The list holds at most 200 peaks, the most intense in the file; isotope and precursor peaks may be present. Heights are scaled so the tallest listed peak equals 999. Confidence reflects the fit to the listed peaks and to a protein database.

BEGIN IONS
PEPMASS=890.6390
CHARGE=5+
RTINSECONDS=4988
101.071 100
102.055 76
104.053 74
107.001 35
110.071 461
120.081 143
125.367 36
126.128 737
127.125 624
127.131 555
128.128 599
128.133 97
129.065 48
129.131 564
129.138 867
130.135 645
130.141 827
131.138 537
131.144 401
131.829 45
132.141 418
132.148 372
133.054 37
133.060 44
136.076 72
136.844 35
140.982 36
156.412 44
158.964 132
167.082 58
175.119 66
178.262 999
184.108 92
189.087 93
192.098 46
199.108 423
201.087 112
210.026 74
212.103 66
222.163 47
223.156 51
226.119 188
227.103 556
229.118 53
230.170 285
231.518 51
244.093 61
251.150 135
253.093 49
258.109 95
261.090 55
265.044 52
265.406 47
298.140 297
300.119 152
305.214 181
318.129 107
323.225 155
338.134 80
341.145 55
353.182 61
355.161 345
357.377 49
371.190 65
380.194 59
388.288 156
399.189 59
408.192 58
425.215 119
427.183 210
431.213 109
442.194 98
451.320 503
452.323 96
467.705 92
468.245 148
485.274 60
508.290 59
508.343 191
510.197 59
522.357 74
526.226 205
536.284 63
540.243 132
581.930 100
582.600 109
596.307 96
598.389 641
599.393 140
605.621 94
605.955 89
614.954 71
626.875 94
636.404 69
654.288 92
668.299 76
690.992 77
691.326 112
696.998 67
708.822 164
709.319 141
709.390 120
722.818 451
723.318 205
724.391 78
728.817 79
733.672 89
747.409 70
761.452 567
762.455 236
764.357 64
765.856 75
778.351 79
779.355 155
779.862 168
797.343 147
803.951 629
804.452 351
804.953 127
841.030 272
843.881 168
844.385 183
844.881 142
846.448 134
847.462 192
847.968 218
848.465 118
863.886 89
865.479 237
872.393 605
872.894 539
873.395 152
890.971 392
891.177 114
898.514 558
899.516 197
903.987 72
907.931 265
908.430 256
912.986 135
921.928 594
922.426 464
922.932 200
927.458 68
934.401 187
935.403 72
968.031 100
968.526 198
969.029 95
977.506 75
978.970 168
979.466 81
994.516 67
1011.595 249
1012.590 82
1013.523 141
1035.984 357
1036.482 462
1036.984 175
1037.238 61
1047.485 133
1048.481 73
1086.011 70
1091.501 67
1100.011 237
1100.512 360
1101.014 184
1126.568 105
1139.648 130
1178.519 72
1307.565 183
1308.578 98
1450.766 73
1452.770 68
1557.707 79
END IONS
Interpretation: STVHDQEHIMEHLEGVIDQPEAEMSPQELQLHYFK(+304.21) (0.99)
Modifications: a TMTpro tag on K35
Elemental formula: C189[13C]7H299N49[15N]2O63S2
Calculated monoisotopic mass: 4448.1378 Da
Source protein: Multiple coagulation factor deficiency protein 2 homolog (Mcfd2, Q8K5B2)
Protein's organism: Mus musculus
Measured neutral mass: 4448.159 Da
Peak assignments: 129.14 (tag reporter), 130.14 (tag reporter), 126.13 (tag reporter), 130.14 (tag reporter), 598.39 (y2), 803.95 (y10^2), 127.13 (tag reporter), 872.39 (b15^2), 128.13 (tag reporter), 921.93 (b16^2), 761.45 (y3), 129.13 (tag reporter), 898.51 (y4), 227.10 (internal-PE), 127.13 (tag reporter), 872.89 (b15^2 iso1), 131.14 (tag reporter), 451.32 (y1), 922.43 (b16^2 iso1), 1036.48 (b18^2 iso1), 110.07 (H immonium), 722.82 (b12^2), 199.11 (internal-PE-28), 132.14 (tag reporter), 131.14 (tag reporter), 132.15 (tag reporter), 1100.51 (b19^2 iso1), 1035.98 (b18^2), 804.45 (y10^2 iso1), 355.16 (internal-QPE), 298.14 (internal-PEA), 1011.60 (y5), 1100.01 (b19^2), 762.46 (y3 iso1), 847.97 (y11^2 iso1), 427.18 (internal-PEAE), 723.32 (b12^2 iso1), 922.93 (b16^2 iso2), 899.52 (y4 iso1), 847.46 (y11^2), 226.12 (internal-QP), 934.40 (b8), 1101.01 (b19^2 iso2), 844.39 (b14^2 iso1), 1307.57 (b11), 305.21 (intact tag), 1036.98 (b18^2 iso2), 843.88 (b14^2), 779.86 (b13^2 iso1), 779.36 (b13^2), 873.40 (b15^2 iso2), 468.25 (internal-PQEL), 797.34 (b7), 120.08 (F immonium), 844.88 (b14^2 iso2), 599.39 (y2 iso1), 251.15 (internal-HI), 912.99 (y12^2), 1047.49 (b9), 540.24 (b5), 1139.65 (y6), 804.95 (y10^2 iso2), 709.39 (internal-PQELQL), 425.22 (b4), 848.47 (y11^2 iso2), 691.33 (b18^3 iso1), 201.09 (internal-EA), 581.93 (b15^3), 101.07 (Q immonium), 1308.58 (b11 iso1), 442.19 (internal-SPQE), 128.13 (tag reporter), 596.31 (internal-PQELQ), 452.32 (y1 iso1), 258.11 (internal-QE), 626.88 (y7^2), 189.09 (b2), 467.71 (b8^2), 654.29 (b11^2), 863.89 (b15-17^2), 733.67 (b19^3), 1012.59 (y5 iso1), 1557.71 (b13), 690.99 (b18^3), 668.30 (b6), 102.06 (E immonium), 977.51 (y13^2), 104.05 (M immonium), 1048.48 (b9 iso1), 935.40 (b8 iso1), 1178.52 (b10), 903.99 (y12-18^2), 136.08 (Y immonium), 614.95 (b16^3), 1091.50 (b19-17^2), 371.19 (internal-QEL), 244.09 (internal-DQ), 353.18 (internal-QEL-18), 510.20 (internal-HDQE), 380.19 (internal-EHI), 261.09 (internal-ME), 341.15 (internal-DQP), 229.12 (internal-ID), 223.16 (internal-HI-28), 253.09 (internal-HD)

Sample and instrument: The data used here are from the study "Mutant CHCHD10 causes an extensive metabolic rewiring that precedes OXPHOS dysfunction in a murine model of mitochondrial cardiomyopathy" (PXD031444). The biological material was derived from Mus musculus. Enzyme used for proteolysis: trypsin. The instrument in this experiment was Orbitrap Fusion Lumos; ions were fragmented by HCD.